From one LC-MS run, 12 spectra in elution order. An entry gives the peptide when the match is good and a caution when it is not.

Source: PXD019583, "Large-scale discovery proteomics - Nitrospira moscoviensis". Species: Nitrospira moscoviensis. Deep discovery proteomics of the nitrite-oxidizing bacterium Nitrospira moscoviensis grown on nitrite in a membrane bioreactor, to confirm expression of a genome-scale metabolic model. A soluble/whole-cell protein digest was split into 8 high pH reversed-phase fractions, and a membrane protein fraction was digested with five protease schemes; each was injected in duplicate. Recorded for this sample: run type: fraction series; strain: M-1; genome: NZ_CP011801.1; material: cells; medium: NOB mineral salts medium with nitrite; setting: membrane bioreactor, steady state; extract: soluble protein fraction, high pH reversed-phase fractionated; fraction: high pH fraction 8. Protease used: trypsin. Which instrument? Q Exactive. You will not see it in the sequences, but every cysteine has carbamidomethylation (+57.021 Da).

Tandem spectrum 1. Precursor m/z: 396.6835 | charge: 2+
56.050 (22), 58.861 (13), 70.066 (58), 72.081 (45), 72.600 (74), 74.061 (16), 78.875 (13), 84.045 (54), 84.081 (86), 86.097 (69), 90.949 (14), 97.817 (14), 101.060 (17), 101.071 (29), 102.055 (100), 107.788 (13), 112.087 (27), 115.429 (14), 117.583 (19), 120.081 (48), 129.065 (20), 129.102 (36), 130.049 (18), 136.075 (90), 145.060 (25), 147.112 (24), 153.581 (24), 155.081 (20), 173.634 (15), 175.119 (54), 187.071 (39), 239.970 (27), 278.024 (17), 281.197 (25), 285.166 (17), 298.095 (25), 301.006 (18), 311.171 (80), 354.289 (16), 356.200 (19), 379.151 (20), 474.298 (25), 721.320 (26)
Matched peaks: none made
Possible peptides: no reliable match

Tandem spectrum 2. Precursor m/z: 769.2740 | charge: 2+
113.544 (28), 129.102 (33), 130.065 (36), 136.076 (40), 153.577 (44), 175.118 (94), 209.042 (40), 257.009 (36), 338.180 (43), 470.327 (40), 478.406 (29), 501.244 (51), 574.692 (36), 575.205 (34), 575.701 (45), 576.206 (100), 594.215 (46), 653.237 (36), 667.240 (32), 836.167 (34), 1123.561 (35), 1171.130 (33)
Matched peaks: none made
Possible peptides: unidentified

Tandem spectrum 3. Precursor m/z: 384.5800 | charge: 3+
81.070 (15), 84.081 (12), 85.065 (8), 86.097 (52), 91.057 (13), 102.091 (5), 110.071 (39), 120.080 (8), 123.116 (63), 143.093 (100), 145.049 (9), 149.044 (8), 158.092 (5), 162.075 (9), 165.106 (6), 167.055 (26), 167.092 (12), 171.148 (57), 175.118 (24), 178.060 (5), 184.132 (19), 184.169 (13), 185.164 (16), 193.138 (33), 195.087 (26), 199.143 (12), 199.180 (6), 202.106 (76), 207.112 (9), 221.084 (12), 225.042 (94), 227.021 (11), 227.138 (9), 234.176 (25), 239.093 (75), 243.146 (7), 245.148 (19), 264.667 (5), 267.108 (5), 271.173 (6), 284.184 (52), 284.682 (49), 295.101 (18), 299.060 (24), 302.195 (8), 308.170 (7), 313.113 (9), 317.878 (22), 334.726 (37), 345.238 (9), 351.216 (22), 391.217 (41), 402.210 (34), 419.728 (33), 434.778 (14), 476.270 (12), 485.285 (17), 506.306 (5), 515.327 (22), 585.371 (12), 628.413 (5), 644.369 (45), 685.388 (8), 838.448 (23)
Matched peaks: none made
Possible peptides: no reliable match

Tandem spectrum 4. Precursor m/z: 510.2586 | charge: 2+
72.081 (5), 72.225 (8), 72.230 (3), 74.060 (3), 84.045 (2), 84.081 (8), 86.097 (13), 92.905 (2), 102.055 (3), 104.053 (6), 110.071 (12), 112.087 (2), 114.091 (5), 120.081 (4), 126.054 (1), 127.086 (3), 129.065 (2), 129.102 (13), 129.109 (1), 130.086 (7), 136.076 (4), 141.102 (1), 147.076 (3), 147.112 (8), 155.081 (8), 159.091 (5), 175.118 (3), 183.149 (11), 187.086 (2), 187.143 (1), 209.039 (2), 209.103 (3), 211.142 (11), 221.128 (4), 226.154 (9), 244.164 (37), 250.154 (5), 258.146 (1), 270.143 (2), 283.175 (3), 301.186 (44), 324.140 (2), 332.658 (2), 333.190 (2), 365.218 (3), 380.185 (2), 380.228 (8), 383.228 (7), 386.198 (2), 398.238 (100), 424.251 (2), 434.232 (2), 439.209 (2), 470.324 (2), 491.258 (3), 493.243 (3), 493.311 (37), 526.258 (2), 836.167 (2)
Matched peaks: 147.11 = y1 | 333.19 = y2 | 386.20 = y6++ | 129.10 = y1-H2O | 130.09 = y1-NH3 | 439.21 = b4-H2O | 74.06 = a1 | 221.13 = a2 | 72.08 = imm(V) | 84.08 = imm(K-NH3) | 104.05 = imm(M) | 110.07 = imm(H) | 120.08 = imm(F) | 159.09 = imm(W)
Possible peptides:
- TFHAVMWK (0.30)

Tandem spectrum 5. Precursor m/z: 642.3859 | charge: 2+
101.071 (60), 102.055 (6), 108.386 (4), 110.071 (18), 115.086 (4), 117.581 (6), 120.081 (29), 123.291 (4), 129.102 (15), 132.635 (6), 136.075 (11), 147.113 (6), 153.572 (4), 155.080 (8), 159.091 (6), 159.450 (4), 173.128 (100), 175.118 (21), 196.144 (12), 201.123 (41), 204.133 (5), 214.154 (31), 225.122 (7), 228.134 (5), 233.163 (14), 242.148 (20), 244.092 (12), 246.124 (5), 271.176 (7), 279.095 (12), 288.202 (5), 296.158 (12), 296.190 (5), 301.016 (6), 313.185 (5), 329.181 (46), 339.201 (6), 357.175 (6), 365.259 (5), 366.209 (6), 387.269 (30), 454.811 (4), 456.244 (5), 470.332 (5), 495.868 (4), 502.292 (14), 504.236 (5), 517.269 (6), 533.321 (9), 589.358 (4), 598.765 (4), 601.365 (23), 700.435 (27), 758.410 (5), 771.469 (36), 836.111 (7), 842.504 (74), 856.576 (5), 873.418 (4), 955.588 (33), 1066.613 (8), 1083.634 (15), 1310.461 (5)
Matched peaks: 147.11 = y1 | 502.29 = y5 | 601.37 = y6 | 242.15 = b2 | 129.10 = y1-H2O | 225.12 = b2-NH3 | 101.07 = a1 | 214.15 = a2
Possible peptides:
- QILTNLVGNAIK (0.55)

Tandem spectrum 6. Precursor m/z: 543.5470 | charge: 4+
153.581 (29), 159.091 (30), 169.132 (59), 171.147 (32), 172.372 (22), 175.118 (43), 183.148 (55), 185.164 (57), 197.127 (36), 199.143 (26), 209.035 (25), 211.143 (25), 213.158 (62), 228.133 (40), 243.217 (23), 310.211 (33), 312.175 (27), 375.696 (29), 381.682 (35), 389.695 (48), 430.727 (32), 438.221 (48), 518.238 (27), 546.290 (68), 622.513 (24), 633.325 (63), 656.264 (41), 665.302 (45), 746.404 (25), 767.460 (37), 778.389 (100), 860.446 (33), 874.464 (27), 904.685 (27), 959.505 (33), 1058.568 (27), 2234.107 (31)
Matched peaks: none made
Possible peptides: unknown

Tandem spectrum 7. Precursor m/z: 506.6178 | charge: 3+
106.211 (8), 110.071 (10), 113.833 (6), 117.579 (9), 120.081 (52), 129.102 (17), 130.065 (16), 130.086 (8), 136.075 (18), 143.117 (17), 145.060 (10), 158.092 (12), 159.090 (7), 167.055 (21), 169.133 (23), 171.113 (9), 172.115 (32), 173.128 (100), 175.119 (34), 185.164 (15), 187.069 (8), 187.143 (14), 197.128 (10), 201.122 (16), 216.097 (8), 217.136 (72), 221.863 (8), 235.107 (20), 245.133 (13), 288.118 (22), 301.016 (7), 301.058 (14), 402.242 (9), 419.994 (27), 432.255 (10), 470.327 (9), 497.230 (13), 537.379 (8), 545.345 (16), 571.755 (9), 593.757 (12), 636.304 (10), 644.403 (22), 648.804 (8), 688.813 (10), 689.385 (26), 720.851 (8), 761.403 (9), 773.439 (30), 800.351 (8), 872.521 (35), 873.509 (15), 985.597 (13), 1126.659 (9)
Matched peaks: none made
Possible peptides: unidentified

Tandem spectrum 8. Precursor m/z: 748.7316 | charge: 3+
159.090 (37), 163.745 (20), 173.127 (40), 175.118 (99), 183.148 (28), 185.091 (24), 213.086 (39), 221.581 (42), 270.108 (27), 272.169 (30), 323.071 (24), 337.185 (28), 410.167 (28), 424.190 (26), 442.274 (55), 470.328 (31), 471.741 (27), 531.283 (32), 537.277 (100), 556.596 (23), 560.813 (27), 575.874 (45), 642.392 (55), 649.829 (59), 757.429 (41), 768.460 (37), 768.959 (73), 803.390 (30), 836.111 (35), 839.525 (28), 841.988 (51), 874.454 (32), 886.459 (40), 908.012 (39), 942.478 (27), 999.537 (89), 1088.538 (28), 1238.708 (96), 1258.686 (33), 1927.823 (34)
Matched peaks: 175.12 = y1 | 442.27 = y4 | 642.39 = y6 | 757.43 = y7 | 886.46 = y8 | 999.54 = y9 | 424.19 = b5 | 537.28 = b6 | 337.19 = int. PPAA
Possible peptides:
- AHGSAIPPAACLVIEDSLPGIR (0.90)
PTMs: only the fixed ones; Cleavages seen: 8 of 21

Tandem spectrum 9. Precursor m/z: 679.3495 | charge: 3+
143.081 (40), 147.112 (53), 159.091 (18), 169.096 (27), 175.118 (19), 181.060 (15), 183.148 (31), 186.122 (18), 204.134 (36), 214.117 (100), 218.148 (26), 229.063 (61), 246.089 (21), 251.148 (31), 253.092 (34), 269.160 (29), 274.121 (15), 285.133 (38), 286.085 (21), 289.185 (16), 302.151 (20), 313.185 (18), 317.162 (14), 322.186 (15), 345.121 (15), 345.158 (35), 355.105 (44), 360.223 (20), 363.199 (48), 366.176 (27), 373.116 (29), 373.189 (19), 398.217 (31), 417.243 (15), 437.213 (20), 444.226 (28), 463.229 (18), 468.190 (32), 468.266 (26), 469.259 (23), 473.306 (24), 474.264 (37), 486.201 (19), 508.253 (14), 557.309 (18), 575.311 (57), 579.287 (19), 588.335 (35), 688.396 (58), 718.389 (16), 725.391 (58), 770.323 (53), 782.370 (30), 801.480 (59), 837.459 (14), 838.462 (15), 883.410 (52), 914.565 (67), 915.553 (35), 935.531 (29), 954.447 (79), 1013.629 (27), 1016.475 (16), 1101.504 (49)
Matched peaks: none made
Possible peptides: unassigned

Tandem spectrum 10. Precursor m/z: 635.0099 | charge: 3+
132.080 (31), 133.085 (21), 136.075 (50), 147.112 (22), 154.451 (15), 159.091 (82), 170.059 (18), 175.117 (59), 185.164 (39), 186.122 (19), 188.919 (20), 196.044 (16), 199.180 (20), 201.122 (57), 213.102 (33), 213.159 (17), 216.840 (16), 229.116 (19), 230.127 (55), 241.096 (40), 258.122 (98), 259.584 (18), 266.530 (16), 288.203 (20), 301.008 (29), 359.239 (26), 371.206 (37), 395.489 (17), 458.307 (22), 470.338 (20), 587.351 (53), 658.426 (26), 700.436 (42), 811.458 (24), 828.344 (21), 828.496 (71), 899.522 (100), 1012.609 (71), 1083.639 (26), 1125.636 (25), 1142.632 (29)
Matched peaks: none made
Possible peptides: unknown

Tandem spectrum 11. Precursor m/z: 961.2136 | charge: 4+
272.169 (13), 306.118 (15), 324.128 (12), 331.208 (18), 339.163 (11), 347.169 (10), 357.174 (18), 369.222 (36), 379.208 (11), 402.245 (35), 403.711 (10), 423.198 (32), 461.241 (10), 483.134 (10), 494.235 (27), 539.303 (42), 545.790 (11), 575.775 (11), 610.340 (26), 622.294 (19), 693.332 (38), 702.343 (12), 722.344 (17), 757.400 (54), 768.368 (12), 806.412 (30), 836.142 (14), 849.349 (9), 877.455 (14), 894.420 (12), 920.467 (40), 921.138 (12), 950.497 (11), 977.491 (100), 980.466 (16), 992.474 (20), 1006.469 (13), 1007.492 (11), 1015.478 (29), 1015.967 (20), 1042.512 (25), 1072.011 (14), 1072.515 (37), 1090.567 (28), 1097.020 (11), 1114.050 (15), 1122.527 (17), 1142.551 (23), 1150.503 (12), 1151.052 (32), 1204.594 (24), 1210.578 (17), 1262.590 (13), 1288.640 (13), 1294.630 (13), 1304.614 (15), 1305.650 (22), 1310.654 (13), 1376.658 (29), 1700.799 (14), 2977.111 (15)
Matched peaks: none made
Possible peptides: no reliable match

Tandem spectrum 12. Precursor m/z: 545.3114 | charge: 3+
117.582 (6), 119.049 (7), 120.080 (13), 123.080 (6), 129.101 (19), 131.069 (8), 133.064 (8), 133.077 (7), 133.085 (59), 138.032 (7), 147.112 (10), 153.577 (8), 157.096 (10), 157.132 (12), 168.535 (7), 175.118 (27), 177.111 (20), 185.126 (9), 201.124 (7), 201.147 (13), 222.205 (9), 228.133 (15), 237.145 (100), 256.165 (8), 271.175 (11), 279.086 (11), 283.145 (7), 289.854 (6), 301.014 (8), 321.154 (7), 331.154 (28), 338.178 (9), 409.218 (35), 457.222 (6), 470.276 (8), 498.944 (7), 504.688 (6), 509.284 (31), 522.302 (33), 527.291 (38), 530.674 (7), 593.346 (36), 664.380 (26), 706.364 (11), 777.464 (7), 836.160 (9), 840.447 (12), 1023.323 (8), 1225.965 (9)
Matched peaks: none made
Possible peptides: unassigned